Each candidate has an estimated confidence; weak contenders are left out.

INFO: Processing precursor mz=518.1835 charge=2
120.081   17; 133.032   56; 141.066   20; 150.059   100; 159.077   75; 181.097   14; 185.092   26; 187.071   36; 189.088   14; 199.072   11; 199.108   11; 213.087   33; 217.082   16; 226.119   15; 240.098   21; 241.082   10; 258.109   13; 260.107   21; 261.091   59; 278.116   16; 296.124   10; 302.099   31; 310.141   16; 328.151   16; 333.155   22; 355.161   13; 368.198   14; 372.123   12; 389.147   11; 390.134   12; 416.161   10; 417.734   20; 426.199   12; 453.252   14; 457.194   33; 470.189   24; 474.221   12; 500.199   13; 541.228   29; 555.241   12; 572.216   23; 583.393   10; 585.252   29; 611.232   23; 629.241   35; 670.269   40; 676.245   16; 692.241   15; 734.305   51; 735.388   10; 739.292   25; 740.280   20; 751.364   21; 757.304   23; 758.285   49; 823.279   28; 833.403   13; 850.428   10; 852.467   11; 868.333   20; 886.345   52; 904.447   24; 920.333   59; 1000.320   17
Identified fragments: [(150.059, "y1 +M"), (416.161, "y3 +HE"), (692.241, "y5 +M(ox)E"), (823.279, "y6 +M"), (920.333, "y7 +P"), (213.087, "b2 +DP"), (261.091, "y2-H2O"), (185.092, "a2")]
Suggested sequence: DPMM(ox)EHEM - 50%; alternatively DPM(ox)MEHEM - 45%
Positional isomers that this scan does not fully resolve.
Organism: Homo sapiens
Probably co-isolated: DADPTEEQM [z=2] - b2 187.071, y2 278.116, b3 302.099, b5 500.199, b6 629.241, y6 734.305, b7 758.285, b8 886.345

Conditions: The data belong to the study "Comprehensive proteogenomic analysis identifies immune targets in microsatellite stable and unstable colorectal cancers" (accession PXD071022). This one is from Homo sapiens. Sample conditions: material: primary tumor tissue (large intestine); clinical group: colorectal adenocarcinoma; extract: HLA class I peptides (W6/32 immunoprecipitation). Proteolytic digestion was not part of the sample preparation. Instrument | Orbitrap Ascend.